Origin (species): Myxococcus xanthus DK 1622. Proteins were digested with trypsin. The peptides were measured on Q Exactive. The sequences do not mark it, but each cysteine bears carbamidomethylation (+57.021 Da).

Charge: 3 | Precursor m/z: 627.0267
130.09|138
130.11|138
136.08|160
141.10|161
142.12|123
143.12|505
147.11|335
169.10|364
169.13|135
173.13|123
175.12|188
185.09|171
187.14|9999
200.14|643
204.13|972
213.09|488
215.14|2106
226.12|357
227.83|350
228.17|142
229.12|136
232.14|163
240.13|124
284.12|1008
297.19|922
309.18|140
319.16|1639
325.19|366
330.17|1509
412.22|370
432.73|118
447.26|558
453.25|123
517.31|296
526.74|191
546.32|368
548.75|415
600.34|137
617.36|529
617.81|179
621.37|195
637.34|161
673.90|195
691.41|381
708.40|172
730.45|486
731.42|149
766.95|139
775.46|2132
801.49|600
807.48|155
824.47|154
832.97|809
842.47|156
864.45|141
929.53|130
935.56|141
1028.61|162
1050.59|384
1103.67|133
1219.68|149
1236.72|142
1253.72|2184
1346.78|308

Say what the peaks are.
187.14: a2+, 1253.72: y12+, 775.46: y15++, 215.14: b2+, 319.16: y3+, 330.17: b3+, 284.12: int. DPA, 204.13: y2+, 297.19: int. PAK, 832.97: y16++, 200.14: int. AK, 801.49: y8+, 447.26: y4+, 617.36: y6+, 213.09: int. DP, 730.45: y7+, 691.41: y13++, 412.22: int. DPAK, 546.32: y5+, 325.19: int. PQV, 169.10: int. PA, 226.12: int. PQ, 147.11: y1+, 517.31: y15+++, 621.37: int. PAKPQV, 708.40: b14-NH3++, 185.09: int. DP-CO, 1028.61: y10+, 141.10: int. PA-CO, 228.17: int. VK, 309.18: y6++, 766.95: y15-NH3++, 130.09: y1-NH3+, 229.12: int. LD, 929.53: y9+, 453.25: int. PQVQ

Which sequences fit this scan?
TLDPAKPQVQALAVKDGK
Certainty: very strong
Not ruled out: none